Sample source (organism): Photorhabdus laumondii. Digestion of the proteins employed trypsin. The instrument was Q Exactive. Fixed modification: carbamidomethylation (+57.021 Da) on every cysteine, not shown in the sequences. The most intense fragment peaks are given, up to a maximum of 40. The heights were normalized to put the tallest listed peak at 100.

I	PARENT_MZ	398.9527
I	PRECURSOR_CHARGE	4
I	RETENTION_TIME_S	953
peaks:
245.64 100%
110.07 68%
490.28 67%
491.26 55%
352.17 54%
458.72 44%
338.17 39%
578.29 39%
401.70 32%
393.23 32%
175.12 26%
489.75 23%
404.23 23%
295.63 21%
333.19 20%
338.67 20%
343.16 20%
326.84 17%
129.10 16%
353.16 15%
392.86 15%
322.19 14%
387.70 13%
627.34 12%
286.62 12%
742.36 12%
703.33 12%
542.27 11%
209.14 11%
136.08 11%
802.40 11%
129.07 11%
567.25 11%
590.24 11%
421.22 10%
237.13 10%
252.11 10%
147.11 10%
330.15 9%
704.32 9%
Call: HGGHGGSIVNVSSAASR (confident)
Modifications: none; Molecular formula: C64H105N25O23; Explained intensity: 48%; Cleavages seen: 10 of 16; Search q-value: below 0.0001; Protein match: SDR family oxidoreductase (GPY51_03420, A0A6L9JII3); Protein positions: 131-147; Measured neutral mass: 1591.782 Da
Explained peaks: 110.07 [immonium H], 175.12 [y1], 252.11 [b3], 286.62 [b7-H2O 2+], 295.63 [b7 2+], 333.19 [y3], 343.16 [b8-H2O 2+], 352.17 [b8 2+], 401.70 [b9 2+], 404.23 [y4], 458.72 [b10 2+], 491.26 [y5], 578.29 [y6], 590.24 [b7], 703.33 [b8], 802.40 [b9]